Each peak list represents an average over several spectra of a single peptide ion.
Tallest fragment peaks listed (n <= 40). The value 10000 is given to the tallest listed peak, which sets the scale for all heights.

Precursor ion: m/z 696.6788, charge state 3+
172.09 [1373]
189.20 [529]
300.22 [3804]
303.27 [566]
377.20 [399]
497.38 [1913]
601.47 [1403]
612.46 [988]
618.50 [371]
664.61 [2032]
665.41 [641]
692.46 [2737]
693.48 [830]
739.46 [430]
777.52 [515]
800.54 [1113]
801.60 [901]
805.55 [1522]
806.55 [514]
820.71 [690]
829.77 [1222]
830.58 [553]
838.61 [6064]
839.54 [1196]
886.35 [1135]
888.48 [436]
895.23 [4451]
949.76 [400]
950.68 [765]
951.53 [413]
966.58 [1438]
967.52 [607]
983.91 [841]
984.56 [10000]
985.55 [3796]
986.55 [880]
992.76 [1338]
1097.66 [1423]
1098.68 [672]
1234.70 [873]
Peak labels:
m/z 303.27: y3
m/z 497.38: y5
m/z 612.46: y6
m/z 800.54: y8
m/z 984.56: y10
m/z 1097.66: y11
m/z 1234.70: y12
m/z 838.61: y16²⁺
m/z 895.23: y17²⁺
m/z 172.09: b2
m/z 300.22: b3
m/z 601.47: b11²⁺
m/z 966.58: y10-H2O
m/z 985.55: y10+i
m/z 1098.68: y11+i
Top candidate: NGQLGQQQHLPSSTDGHGVK (prob. 99%)
Elemental formula: C86H138N30O31
Calculated monoisotopic mass: 2087.0144 Da
Matched intensity: 65%
Cleavages seen: 11 of 19
Stretches of unproven order: N1-G2, G5-Q8, S13-T14, G16-H17, G18-K20

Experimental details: Material from Zea mays was analysed. Frag. method: HCD. Fragment tolerance: 0.5 m/z.